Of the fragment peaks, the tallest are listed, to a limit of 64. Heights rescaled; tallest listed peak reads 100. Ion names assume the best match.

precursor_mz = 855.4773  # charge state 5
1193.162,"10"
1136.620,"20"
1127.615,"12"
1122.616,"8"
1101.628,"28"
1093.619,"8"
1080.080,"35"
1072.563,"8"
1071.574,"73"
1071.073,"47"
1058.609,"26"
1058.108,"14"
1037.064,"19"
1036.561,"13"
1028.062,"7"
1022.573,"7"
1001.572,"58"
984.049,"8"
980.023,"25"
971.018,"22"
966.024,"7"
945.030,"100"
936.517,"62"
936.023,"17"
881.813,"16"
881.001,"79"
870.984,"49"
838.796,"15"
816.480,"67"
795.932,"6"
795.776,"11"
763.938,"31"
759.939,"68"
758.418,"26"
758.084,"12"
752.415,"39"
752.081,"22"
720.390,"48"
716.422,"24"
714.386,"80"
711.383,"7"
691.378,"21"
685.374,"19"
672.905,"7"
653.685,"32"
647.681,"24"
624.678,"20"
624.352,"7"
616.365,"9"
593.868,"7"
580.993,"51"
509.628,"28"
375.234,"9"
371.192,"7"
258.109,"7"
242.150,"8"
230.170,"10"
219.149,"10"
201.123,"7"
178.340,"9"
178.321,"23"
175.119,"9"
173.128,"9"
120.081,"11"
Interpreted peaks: 175.119 [y1]; 375.234 [y3]; 616.365 [y8++]; 672.905 [y9++]; 716.422 [y10++]; 759.939 [y11++]; 816.480 [y12++]; 881.001 [y13++]; 945.030 [y14++]; 1001.572 [y15++]; 1058.108 [y16++]; 1101.628 [y17++]; 593.868 [b6++]; 763.938 [b10++]; 509.628 [b10+++]; 870.984 [b12++]; 580.993 [b12+++]; 624.678 [b13+++]; 980.023 [b14++]; 653.685 [b14+++]; 1036.561 [b15++]; 691.378 [b15+++]; 1080.080 [b16++]; 720.390 [b16+++]; 1136.620 [b17++]; 758.084 [b17+++]; 1193.162 [b18++]; 795.776 [b18+++]; 936.023 [y14-H2O++]; 971.018 [b14-H2O++]; 1071.073 [b16-H2O++]; 1071.574 [b16-NH3++]; 1127.615 [b17-H2O++]; 173.128 [internal-SL-CO]; 201.123 [internal-SL]; 242.150 [internal-LQ]; 258.109 [internal-QE]; 371.192 [internal-LQE]; 230.170 [cleaved tag]; 758.418 [b17+++ isotope]; 1037.064 [b15++ isotope]; 1058.609 [y16++ isotope]
Peptide call: [+229.1629]-RLESNK[+229.1629]PAGDVDMSLSLLQEISSLQEK[+229.1629]LEVTR, probability 0.99
Mods: a TMT 6/10/11-plex tag on the N-terminus, a TMT 6/10/11-plex tag on K6 and a TMT 6/10/11-plex tag on K27
Molecular formula: C176[13C]12H321N46[15N]3O60S
Calculated mass: 4272.3608 Da
Matched intensity: 74%
Cleavages seen: 17 of 31
Protein's organism: Homo sapiens
Order not fixed by the main ion series: R1-K6, P7-D10, V11-D12, Q25-E29, V30-T31

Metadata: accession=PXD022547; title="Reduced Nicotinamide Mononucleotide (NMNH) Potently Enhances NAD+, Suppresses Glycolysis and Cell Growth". In terms of species, the sample is from Homo sapiens. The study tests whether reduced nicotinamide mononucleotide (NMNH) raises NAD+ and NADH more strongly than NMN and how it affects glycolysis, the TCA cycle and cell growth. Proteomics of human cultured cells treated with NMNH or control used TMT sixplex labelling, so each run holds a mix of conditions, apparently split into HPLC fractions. The sample: material: cultured cells. The peptides result from digestion with trypsin. Instrument: Orbitrap Fusion Lumos, HCD.